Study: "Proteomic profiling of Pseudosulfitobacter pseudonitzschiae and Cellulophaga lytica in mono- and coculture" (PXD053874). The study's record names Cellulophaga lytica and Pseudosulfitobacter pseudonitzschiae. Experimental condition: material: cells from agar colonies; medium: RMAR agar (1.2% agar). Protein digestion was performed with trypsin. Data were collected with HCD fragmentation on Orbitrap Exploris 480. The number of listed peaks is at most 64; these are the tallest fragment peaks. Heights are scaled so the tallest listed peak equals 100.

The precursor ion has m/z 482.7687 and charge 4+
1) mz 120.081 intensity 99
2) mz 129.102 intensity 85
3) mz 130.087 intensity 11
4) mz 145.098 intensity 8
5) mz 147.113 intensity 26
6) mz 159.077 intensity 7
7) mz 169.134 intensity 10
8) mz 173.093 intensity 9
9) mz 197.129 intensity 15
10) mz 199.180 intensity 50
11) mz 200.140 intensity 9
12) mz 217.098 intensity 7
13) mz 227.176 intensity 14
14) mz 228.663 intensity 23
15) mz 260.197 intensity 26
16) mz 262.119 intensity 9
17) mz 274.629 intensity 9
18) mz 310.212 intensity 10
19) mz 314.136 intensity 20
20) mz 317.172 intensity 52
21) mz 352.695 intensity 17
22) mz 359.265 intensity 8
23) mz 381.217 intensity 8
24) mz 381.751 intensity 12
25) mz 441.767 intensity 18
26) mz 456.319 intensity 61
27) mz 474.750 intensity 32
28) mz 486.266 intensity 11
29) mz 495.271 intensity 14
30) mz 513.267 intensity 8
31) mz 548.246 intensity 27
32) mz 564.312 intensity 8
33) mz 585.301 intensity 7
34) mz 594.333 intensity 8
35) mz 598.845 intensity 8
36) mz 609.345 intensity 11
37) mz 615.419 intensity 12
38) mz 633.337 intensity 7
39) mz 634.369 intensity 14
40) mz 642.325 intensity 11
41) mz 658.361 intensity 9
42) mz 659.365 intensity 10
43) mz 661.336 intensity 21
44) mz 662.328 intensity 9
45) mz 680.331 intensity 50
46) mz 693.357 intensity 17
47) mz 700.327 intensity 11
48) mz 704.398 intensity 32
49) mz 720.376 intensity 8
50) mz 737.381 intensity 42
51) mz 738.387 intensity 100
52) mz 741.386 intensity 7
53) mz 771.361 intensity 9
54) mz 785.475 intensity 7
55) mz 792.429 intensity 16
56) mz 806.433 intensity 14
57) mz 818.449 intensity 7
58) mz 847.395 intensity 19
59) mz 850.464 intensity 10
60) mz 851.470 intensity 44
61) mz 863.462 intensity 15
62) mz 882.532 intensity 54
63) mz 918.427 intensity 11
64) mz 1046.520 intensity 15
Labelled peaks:
  147.113 y1 +K
  260.197 y2 +L
  359.265 y3 +V
  456.319 y4 +P
  228.663 y4²⁺
  785.475 y7 +TDI
  882.532 y8 +P
  441.767 y8²⁺
  598.845 y11²⁺ +DAK
  634.369 y12²⁺ +A
  594.333 y16³⁺
  548.246 b4
  274.629 b4²⁺
  661.336 b5 +I
  847.395 b7 +AD
  918.427 b8 +A
  1046.520 b9 +K
  680.331 b12²⁺ +PTD
  129.102 y1-H2O
  130.087 y1-NH3
  633.337 a5
  310.212 int. IPV
  314.136 int. PTD
  120.081 imm F
Peptide candidates:
- FDREIADAKPTDIPVLK (confidence 0.99)
Mods: none | Elemental formula: C87H142N22O27 | Precursor error: +2.2 ppm | From protein: Gliding motility-associated lipoprotein GldB (Celly_2006, F0RDR7) | Residues: 40-56 | Order taken from the database: D2-E4, T11-D12
Likely interfering peptide: TAVEEFIR, 2+, precursor 482.76. Ions: b2 173.093, y4 564.312, y5 693.357, y6 792.429, y7 863.462